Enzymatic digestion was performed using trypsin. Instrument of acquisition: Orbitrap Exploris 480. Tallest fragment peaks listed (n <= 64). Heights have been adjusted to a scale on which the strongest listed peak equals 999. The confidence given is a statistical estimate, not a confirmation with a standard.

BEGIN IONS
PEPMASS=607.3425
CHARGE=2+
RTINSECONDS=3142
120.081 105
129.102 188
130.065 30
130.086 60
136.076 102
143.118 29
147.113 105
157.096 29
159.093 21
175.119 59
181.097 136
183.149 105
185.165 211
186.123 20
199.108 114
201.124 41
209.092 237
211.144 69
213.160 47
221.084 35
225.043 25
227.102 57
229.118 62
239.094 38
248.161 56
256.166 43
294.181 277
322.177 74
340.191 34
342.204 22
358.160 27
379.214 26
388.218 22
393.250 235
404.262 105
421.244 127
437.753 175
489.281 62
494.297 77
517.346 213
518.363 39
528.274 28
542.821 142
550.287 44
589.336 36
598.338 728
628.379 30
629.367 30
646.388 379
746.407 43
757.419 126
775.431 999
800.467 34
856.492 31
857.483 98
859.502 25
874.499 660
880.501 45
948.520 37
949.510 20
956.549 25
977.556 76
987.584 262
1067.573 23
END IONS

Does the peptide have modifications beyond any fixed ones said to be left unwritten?
Negative.

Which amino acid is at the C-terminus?
Lysine, K.

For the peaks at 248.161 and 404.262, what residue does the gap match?
Between the peaks lies a gap of 156.101, matching arginine (R), for which the residue mass is 156.101.

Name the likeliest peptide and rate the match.
EPIVEELRTK (99%)

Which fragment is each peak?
{"y1": 147.113, "y2": 248.161, "y3": 404.262, "y4": 517.346, "y5": 646.388, "y6": 775.431, "y6++": 388.218, "y7": 874.499, "y7++": 437.753, "y8": 987.584, "y8++": 494.297, "y9++": 542.821, "b2": 227.102, "b3": 340.191, "b9": 1067.573, "y1-H2O": 129.102, "y1-NH3": 130.086, "y5-H2O": 628.379, "y5-NH3": 629.367, "y6-H2O": 757.419, "y6-H2O++": 379.214, "y7-H2O": 856.492, "b2-H2O": 209.092, "b3-H2O": 322.177, "b4-H2O": 421.244, "b5-H2O": 550.287, "b8-H2O": 948.520, "a2": 199.108, "prec-H2O++": 598.338, "int PI-CO": 183.149, "int IV-CO": 185.165, "int VE-CO": 201.124, "int PI": 211.144, "int IV": 213.160, "int VE": 229.118, "int IVE": 342.204, "int VEE": 358.160, "int EELR": 528.274}

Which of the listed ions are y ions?
y1, y2, y3, y4, y5, y6, y7, y8 and y9.

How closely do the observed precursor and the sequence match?
Error in ppm: -0.8 (calculated m/z 607.3430).

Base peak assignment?
m/z 775.431 is assigned as y6, that is, the last 6 residues (EELRTK), charge 1+.